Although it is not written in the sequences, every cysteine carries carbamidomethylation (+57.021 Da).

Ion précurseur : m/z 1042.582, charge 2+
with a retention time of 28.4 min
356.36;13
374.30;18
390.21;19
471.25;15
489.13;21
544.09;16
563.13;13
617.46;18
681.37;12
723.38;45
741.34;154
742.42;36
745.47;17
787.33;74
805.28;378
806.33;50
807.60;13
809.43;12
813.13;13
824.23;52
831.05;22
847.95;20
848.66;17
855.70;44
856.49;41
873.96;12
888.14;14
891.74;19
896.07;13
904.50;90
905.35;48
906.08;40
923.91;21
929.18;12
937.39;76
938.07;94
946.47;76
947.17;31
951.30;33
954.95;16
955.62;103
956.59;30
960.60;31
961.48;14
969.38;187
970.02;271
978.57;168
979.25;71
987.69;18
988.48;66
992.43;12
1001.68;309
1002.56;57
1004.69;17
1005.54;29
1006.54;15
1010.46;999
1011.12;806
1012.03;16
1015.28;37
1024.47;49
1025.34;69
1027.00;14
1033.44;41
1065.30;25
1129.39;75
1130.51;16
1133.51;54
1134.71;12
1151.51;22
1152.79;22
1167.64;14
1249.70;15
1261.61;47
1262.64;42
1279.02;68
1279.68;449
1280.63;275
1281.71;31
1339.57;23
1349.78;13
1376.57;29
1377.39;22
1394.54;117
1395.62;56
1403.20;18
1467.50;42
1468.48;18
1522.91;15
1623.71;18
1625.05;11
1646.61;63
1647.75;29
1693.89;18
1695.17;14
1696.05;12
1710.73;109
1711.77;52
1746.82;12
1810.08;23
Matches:
1. M[Oxidation]EIATKDPLNPIKQDVKK: almost certain, 99%
Formula: C91H158N24O29S; Bond coverage: 11 of 17; Protein match: Inorganic pyrophosphatase (PPA1, Q15181); Protein's organism: Homo sapiens; Measured neutral mass: 2083.149 Da
Ions assigned: y4 (489.13), y8 (955.62), y11 (1279.68), y12 (1394.54), y15²⁺ (847.95), y16²⁺ (904.50), b7 (805.28), b9 (1015.28), b10 (1129.39), b12 (1339.57), b13 (1467.50), b15 (1710.73), b17²⁺ (970.02), y8-H2O (937.39), y11-H2O (1261.61), y12-H2O (1376.57), b7-H2O (787.33), precursor-H2O²⁺ (1033.44), b7 iso1 (806.33), y8 iso1 (956.59), b10 iso1 (1130.51), y11 iso1 (1280.63), y12-H2O iso1 (1377.39), y12 iso1 (1395.62), b13 iso1 (1468.48), b15 iso1 (1711.77)

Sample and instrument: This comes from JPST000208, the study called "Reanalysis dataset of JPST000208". The analysed material came from Homo sapiens. Sample details: material: cultured cells; health: colorectal cancer; mixed cell lines: SW480 (non-metastatic) and SW620 (metastatic). Peptides were generated by digestion with trypsin. Instrument | LTQ Orbitrap Velos. Fragment masses are of low resolution, good to about 0.5 m/z.